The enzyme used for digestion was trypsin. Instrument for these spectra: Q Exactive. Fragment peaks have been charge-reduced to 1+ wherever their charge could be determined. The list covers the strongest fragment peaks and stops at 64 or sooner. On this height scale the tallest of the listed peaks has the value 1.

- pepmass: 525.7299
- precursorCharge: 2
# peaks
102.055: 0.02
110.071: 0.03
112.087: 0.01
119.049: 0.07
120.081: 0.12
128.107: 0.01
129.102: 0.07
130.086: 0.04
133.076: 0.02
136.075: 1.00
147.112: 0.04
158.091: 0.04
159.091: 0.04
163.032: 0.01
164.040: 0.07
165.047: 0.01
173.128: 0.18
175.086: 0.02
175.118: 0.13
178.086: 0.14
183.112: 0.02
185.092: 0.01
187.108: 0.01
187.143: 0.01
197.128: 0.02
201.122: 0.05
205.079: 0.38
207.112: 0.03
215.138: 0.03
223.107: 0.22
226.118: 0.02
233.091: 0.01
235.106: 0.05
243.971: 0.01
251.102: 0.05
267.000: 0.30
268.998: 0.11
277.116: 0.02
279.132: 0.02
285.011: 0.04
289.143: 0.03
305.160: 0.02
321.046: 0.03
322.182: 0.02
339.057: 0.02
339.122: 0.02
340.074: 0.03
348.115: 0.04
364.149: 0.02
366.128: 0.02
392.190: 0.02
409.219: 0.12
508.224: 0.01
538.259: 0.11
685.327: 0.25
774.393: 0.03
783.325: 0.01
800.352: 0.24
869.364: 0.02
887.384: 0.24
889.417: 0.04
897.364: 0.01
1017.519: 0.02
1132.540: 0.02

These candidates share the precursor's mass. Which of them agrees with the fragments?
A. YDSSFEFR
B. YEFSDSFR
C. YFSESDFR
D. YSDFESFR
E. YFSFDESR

D

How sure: high
Annotated peaks: 102.055 [imm(E)] | 112.087 [imm(R-NH3)] | 120.081 [imm(F)] | 136.075 [imm(Y)] | 158.091 [y1-NH3+] | 175.118 [y1+] | 207.112 [SF-CO internal] | 223.107 [a2+] | 233.091 [b2-H2O+] | 235.106 [SF internal] | 251.102 [b2+] | 277.116 [FE internal] | 305.160 [y2-NH3+] | 322.182 [y2+] | 348.115 [b3-H2O+] | 364.149 [FES internal] | 366.128 [b3+] | 392.190 [y3-NH3+] | 409.219 [y3+] | 538.259 [y4+] | 685.327 [y5+] | 783.325 [y6-NH3+] | 800.352 [y6+] | 887.384 [y7+]